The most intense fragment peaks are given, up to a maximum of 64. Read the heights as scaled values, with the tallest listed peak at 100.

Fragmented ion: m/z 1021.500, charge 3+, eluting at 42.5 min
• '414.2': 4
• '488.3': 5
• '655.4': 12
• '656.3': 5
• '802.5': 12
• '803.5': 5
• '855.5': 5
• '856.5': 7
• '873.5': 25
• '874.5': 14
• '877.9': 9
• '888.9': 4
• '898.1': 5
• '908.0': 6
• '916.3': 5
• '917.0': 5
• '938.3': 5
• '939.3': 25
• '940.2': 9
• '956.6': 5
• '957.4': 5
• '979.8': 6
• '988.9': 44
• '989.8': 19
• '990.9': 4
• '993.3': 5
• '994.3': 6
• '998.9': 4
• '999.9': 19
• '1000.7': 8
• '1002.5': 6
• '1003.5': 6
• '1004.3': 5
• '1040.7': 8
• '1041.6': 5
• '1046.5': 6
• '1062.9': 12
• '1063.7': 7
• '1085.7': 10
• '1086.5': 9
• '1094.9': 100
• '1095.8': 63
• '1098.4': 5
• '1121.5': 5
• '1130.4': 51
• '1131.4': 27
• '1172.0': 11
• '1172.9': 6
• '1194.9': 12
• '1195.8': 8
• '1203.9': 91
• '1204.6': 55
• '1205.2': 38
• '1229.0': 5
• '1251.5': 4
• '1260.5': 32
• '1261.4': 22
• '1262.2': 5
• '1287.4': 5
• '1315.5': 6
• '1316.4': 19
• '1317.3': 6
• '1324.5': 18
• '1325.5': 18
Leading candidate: GGAEVQIFAPDVPQ(deam)M(ox)HVIDHTKGEPSER picked at isotope +1
Estimated confidence: 85%
Not ruled out: another sequence or form, 15%
Formula: C132H205N37O45S | Monoisotopic mass: 3060.4611 Da | Bonds covered: 9 of 27
Interpreted peaks:
y4	488.3
y9	1040.7
y16^2+	939.3
y17^2+	988.9
y19^2+	1094.9
y21^2+	1203.9
y22^2+	1260.5
y23^2+	1324.5
b5	414.2
b7	655.4
b9	873.5
b11	1085.7
b22^2+	1194.9
b9-18	855.5
b9-17	856.5
y7 or b8	802.5
y20^2+ or b21^2+	1130.4
b9 isotope	874.5
y9 isotope	1041.6

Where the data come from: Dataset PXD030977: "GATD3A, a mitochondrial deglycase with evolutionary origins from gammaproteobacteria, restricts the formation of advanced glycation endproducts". The sample originates from Mus musculus. The study characterises GATD3A, an evolutionarily conserved mitochondrial matrix deglycase, and its interaction partners. This dataset holds anti-FLAG co-immunoprecipitations of endogenously FLAG-tagged GATD3A from mouse heart left ventricular mitochondria, in three replicate experiments without a control group. Sample conditions: strain: C57BL/6J; material: heart left ventricle mitochondria; genotype: Gatd3a FLAG knock-in (homozygous); extract: anti-FLAG co-immunoprecipitation of GATD3A. Proteins were proteolysed with trypsin. These are CID spectra acquired on Orbitrap Fusion Lumos. Expect fragment mass errors of up to 0.5 m/z.